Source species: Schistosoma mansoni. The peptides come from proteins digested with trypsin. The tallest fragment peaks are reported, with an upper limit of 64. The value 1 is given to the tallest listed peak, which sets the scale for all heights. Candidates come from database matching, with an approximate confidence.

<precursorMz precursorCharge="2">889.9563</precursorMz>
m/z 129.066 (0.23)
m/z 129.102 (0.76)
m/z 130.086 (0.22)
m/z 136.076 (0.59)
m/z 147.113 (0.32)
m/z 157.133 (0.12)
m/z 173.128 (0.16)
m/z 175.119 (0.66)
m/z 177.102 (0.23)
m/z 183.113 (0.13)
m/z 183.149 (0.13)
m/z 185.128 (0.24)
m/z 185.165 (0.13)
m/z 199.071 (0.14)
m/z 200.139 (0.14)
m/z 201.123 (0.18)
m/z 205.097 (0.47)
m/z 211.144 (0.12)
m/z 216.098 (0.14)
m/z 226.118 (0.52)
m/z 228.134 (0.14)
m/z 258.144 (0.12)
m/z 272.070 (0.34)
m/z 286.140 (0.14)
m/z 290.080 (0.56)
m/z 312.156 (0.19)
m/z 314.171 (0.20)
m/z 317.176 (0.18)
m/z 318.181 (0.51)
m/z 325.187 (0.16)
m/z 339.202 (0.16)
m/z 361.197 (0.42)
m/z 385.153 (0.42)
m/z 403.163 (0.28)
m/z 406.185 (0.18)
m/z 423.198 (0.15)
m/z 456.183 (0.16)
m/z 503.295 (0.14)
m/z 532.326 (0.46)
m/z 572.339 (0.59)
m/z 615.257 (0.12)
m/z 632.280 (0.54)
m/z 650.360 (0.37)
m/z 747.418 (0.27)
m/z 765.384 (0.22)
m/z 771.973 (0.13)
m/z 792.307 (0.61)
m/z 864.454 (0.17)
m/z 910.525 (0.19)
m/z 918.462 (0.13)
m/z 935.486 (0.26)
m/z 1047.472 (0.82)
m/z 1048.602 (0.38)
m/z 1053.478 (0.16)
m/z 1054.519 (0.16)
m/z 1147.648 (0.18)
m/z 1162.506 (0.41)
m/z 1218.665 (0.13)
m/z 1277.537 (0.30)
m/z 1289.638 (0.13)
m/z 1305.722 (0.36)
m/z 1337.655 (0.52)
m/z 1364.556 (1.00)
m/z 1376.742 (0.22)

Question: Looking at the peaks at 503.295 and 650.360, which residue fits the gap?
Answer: The peaks are 147.065 apart, matching phenylalanine (F) with residue mass 147.068.

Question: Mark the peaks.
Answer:
147.113 → y1 +K
503.295 → y4 +NNK
650.360 → y5 +F
765.384 → y6 +D
864.454 → y7 +V
935.486 → y8 +A
1147.648 → y10 +VL
1218.665 → y11 +A
1305.722 → y12 +S
1376.742 → y13 +A
290.080 → b2 +EC[Carbamidomethyl]
403.163 → b3 +L
632.280 → b6 +ASA
129.102 → y1-H2O
130.086 → y1-NH3
918.462 → y8-NH3
272.070 → b2-H2O
385.153 → b3-H2O
456.183 → b4-H2O
258.144 → int(SAV)
286.140 → int(AVD)

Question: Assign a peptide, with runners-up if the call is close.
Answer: EC[Carbamidomethyl]LASAVLAVDFNNKK
Chance of being right: 99%
Next best: -
Likely also present: GFLVSDDGVVC[Carbamidomethyl]PEC[Carbamidomethyl]AR/2 at m/z 890.90, with y1 175.119, b2 205.097, b3 318.181, y3 406.185, y6 792.307, y9 1047.472, y12 1364.556